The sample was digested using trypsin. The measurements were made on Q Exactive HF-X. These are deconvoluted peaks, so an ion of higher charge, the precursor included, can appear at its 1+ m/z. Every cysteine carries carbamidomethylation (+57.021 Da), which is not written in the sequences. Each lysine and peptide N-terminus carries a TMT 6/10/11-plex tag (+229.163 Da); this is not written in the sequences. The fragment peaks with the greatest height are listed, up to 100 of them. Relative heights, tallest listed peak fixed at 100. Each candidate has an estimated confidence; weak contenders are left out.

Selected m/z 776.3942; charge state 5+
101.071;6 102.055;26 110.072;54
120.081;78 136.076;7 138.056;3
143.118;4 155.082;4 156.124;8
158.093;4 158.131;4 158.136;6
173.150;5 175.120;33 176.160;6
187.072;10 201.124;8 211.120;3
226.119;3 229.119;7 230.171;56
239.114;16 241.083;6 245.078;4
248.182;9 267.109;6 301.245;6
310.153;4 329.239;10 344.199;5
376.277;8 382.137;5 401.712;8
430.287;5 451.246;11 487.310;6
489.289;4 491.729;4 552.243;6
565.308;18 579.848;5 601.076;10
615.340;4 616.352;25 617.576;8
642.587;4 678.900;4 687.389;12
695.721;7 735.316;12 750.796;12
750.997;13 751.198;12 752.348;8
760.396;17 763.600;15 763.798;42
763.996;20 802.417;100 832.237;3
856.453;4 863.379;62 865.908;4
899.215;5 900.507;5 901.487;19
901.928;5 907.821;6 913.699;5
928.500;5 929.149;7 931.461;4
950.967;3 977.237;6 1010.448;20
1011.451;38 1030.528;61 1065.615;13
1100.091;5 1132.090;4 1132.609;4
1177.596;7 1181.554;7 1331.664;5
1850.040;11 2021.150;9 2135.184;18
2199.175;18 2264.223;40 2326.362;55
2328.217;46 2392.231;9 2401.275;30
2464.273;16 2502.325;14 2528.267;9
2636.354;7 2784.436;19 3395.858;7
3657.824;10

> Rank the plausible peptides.
1. VTGEADVEFATHEDAVAAM(ox)SKDKANM(ox)QHR [0.99]

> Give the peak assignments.
175.120 y1; 565.308 y7++; 1132.090 y16++; 2392.231 y17; 329.239 b1; 430.287 b2; 487.310 b3; 616.352 b4; 687.389 b5; 802.417 b6; 901.487 b7; 1030.528 b8; 1177.596 b9; 865.908 b14++; 950.967 b16++; 158.093 y1-NH3; 1065.615 y7-CH4SO; 2199.175 y16-CH4SO; 1100.091 y16-CH4SO++; 2328.217 y17-CH4SO; 2784.436 y21-CH4SO; 1331.664 b11-H2O; 301.245 a1; 763.600 prec-CH4SO^5; 310.153 int ATH; 382.137 int HED; 101.071 imm(Q); 102.055 imm(E); 110.072 imm(H); 120.081 imm(F); 230.171 whole tag; 763.798 prec-CH4SO^5 isotope; 763.996 prec-CH4SO^5 2nd isotope

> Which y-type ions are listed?
y1, y7, y16 and y17.

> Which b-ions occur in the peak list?
b1, b2, b3, b4, b5, b6, b7, b8, b9, b14 and b16.

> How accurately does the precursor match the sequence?
From the calculated m/z, 776.3941, an error of +0.1 ppm follows.